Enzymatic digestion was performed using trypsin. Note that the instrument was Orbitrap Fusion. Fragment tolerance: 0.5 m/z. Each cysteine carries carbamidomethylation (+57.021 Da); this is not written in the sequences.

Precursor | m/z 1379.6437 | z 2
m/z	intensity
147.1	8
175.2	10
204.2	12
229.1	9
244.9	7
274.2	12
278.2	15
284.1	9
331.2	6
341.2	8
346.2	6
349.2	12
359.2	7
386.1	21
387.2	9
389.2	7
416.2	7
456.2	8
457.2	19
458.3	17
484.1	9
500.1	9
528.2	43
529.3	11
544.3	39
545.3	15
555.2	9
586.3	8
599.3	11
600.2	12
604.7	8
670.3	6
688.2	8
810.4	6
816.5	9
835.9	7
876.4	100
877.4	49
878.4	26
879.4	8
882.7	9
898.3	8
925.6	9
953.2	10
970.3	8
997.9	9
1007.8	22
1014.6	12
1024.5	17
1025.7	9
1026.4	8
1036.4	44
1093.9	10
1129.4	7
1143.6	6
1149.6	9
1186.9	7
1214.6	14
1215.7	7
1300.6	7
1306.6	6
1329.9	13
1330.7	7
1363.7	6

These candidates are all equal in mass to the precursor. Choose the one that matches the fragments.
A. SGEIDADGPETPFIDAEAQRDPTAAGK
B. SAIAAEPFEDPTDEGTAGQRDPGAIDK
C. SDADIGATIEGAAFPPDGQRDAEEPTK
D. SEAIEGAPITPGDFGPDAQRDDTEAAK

It is A, SGEIDADGPETPFIDAEAQRDPTAAGK. b and y ions matched in the spectrum: 17 for A, 4 for B, 6 for C and 2 for D.

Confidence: 0.99
Fragment annotation: 147.1 -> y1, 204.2 -> y2, 346.2 -> y4, 544.3 -> y6, 1014.6 -> y10, 1143.6 -> y11, 1214.6 -> y12, 1329.9 -> y13, 1007.8 -> y19^2, 1036.4 -> y20^2, 1093.9 -> y21^2, 1129.4 -> y22^2, 1186.9 -> y23^2, 274.2 -> b3, 688.2 -> b7, 925.6 -> y9-18, 484.1 -> b5-18, 555.2 -> b6-18, 670.3 -> b7-18, 953.2 -> b10-18, 359.2 -> a4, 1215.7 -> y12 13C, 1330.7 -> y13 13C